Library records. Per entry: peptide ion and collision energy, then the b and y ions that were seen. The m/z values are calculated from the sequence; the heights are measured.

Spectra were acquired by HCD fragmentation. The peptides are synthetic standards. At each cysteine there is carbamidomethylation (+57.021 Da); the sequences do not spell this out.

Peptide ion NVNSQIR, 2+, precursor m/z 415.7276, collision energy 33
175.119 | 100 y1
214.119 | 19 b2
288.203 | 35 y2
328.162 | 19 b3
358.706 | 3 y6^2
415.194 | 6 b4
416.262 | 40 y3
503.294 | 18 y4
617.337 | 67 y5
656.336 | 6 b6
716.405 | 3 y6

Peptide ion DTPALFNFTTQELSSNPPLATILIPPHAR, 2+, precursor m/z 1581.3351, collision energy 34
175.119 | 8 y1
385.172 | 6 b4
577.320 | 100 y5
690.405 | 5 y6
803.489 | 5 y7
1395.847 | 17 y13
1683.954 | 6 y16

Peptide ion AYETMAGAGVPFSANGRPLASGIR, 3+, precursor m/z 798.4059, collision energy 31
175.119 | 65 y1
235.108 | 39 b2
288.203 | 24 y2
345.224 | 3 y3
357.219 | 2 y7^2
364.150 | 14 b3
465.198 | 17 b4
520.802 | 4 y10^2
596.238 | 5 b5
667.276 | 3 b6
721.897 | 61 y14^2
771.431 | 11 y15^2
799.942 | 54 y16^2
835.460 | 18 y17^2
852.356 | 2 b9
863.971 | 91 y18^2
889.420 | 9 b18^2
899.490 | 100 y19^2
965.010 | 34 y20^2
1015.534 | 24 y21^2
1024.997 | 3 b21^2
1040.596 | 2 y10
1053.507 | 6 b22^2
1080.055 | 5 y22^2
1195.545 | 1 b12

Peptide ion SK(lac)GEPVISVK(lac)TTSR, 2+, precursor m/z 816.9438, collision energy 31
175.119 | 53 y1
262.151 | 21 y2
288.155 | 58 b2
345.177 | 22 b3
363.199 | 6 y3
464.246 | 10 y4
474.219 | 21 b4
482.277 | 2 y8^2
485.266 | 1 b9^2
571.272 | 2 b5
664.362 | 10 y5
670.341 | 3 b6
763.431 | 1 y6
783.425 | 2 b7
850.463 | 30 y7
963.547 | 11 y8
1062.615 | 1 y9
1159.668 | 100 y10
1270.689 | 1 b11
1288.711 | 4 y11
1345.732 | 34 y12
1371.737 | 1 b12
1458.769 | 1 b13

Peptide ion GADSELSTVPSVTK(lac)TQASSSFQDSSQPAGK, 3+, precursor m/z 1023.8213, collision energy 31
129.066 | 3 b2
147.113 | 4 y1
204.134 | 21 y2
244.093 | 3 b3
275.171 | 6 y3
331.125 | 5 b4
372.224 | 100 y4
459.220 | 3 y9^2
460.167 | 9 b5
500.283 | 4 y5
573.251 | 14 b6
576.270 | 2 y11^2
587.315 | 6 y6
619.786 | 5 y12^2
660.284 | 10 b7
674.347 | 9 y7
698.821 | 1 y14^2
761.331 | 2 b8
789.374 | 16 y8
813.374 | 2 y16^2
837.415 | 1 b16^2
860.400 | 8 b9
916.450 | 1 b18^2
917.432 | 9 y9
957.452 | 1 b10
1044.484 | 1 b11
1064.501 | 11 y10
1105.532 | 40 y21^2
1143.553 | 2 b12
1151.533 | 12 y11
1155.066 | 2 y22^2
1238.565 | 5 y12
1244.600 | 1 b13
1305.648 | 1 y25^2
1325.597 | 12 y13
1396.634 | 8 y14
1444.717 | 1 b14
1524.693 | 3 y15
1625.740 | 7 y16
1825.856 | 1 y17

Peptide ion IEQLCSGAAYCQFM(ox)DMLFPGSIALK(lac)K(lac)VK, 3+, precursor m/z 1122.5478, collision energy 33
147.113 | 20 y1
243.134 | 14 b2
371.193 | 26 b3
446.297 | 15 y3
484.277 | 10 b4
592.866 | 14 y10^2
644.307 | 9 b5
646.413 | 15 y4
759.497 | 15 y5
830.535 | 26 y6
1087.672 | 17 y9
1184.725 | 100 y10
1331.793 | 25 y11

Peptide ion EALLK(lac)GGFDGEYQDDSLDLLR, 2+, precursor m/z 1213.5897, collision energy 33
175.119 | 57 y1
201.087 | 92 b2
288.203 | 19 y2
314.171 | 100 b3
401.287 | 83 y3
516.314 | 21 y4
716.430 | 89 y6
831.457 | 53 y7
946.484 | 33 y8
1074.543 | 35 y9
1237.606 | 70 y10
1423.670 | 95 y12
1538.697 | 36 y13
1685.765 | 30 y14
1742.787 | 23 y15
1799.808 | 93 y16
1999.924 | 16 y17

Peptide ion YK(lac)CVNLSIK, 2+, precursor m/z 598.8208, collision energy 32
147.113 | 72 y1
260.197 | 26 y2
347.229 | 53 y3
364.187 | 100 b2
460.313 | 17 y4
525.768 | 2 b8^2
574.356 | 56 y5
673.424 | 55 y6
737.329 | 1 b5

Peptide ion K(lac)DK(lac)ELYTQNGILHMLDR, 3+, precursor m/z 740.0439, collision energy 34
175.119 | 100 y1
290.146 | 17 y2
316.150 | 65 b2
336.168 | 15 y5^2
403.230 | 19 y3
477.763 | 9 y8^2
511.756 | 8 b7^2
516.266 | 71 b3
534.270 | 52 y4
534.785 | 8 y9^2
645.309 | 36 b4
649.338 | 28 y11^2
671.329 | 94 y5
730.869 | 15 y12^2
758.393 | 28 b5
784.413 | 87 y6
787.411 | 20 y13^2
897.497 | 11 y7
921.456 | 17 b6
951.991 | 12 y15^2
954.519 | 44 y8
1022.504 | 21 b7
1022.506 | 21 b16^2
1068.562 | 77 y9
1196.620 | 34 y10
1297.668 | 31 y11
1460.731 | 18 y12

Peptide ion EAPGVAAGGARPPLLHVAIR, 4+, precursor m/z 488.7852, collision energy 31
175.119 | 58 y1
201.087 | 16 b2
229.658 | 3 y4^2
288.203 | 9 y2
298.140 | 3 b3
298.187 | 35 y5^2
354.729 | 5 y6^2
355.161 | 4 b4
359.240 | 26 y3
452.946 | 4 y13^3
458.309 | 70 y4
476.625 | 11 y14^3
500.304 | 55 y15^3
508.324 | 13 y9^2
533.326 | 7 y16^3
552.334 | 4 y17^3
584.685 | 39 y18^3
586.375 | 1 y10^2
593.341 | 9 b19^3
595.367 | 17 y5
650.404 | 11 y12^2
678.915 | 100 y13^2
708.452 | 5 y6
710.347 | 2 b9
714.433 | 98 y14^2
749.952 | 51 y15^2
799.486 | 7 y16^2
827.997 | 18 y17^2
918.588 | 1 y8
1015.641 | 4 y9